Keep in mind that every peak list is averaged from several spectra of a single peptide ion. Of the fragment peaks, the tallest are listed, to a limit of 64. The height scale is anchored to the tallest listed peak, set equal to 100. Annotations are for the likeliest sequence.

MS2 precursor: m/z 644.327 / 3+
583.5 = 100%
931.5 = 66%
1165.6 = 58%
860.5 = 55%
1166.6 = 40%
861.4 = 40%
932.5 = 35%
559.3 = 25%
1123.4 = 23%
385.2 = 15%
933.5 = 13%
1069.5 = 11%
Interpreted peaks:
y11^2+ 583.5
y8 860.5
y9 931.5
y9 isotope 932.5
y11 1165.6
y11 isotope 1166.6
Top candidate: SYASDLEPHAGFISPAIR
Match probability: 60%

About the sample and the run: The sample was obtained from Zea mays. The fragments were produced by HCD. Fragment masses are of low resolution, good to about 0.5 m/z.